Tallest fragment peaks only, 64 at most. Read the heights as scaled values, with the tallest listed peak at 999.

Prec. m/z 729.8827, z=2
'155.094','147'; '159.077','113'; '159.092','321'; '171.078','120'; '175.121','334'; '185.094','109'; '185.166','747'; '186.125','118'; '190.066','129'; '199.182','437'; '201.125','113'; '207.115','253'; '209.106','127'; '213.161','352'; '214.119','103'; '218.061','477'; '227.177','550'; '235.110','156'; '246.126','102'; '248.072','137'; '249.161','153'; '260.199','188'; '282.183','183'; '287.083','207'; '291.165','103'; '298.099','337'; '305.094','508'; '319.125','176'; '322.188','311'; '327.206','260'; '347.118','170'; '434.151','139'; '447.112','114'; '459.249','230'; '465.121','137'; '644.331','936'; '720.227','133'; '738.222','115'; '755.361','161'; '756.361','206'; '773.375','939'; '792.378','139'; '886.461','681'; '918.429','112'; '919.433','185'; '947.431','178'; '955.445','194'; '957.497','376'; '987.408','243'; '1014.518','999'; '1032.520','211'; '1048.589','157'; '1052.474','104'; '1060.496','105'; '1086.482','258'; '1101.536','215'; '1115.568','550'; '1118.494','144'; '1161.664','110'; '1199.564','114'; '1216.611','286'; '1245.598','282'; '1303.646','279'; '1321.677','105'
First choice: HC(+57.02)ISTC(+57.02)LDVILK
ID confidence: good, 90%
Calculated mass: 1457.7371 Da
Backbone bonds with an ion: 4 of 11
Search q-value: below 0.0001
Observed mass: 1457.751 Da
Order not fixed by the main ion series: H1-C2, I3-D8, L11-K12
What each peak is: 260.199 = y(2), 298.099 = b(2), 987.408 = b(8), 1086.482 = b(9), 1161.664 = y(10), 1199.564 = b(10)
Probably mixed in: C(+57.02)GSC(+57.02)WSFSTTGALEGQHFR, charge 3, m/z 729.99; its peaks: 175.121 = y(1), 218.061 = b(2), 305.094 = b(3), 322.188 = y(2), 459.249 = y(3), 644.331 = y(5), 773.375 = y(6), 886.461 = y(7), 957.497 = y(8), 1014.518 = y(9), 1115.568 = y(10), 1216.611 = y(11), 1303.646 = y(12)

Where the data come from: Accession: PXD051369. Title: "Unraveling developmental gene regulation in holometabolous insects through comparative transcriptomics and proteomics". The sample comes from Bombyx mori. Sample details: material: whole animal; time: egg, freshly laid (white); stage: egg. Proteolytic enzyme: trypsin. Peptides were fragmented with HCD and the spectra were recorded on Orbitrap Exploris 480.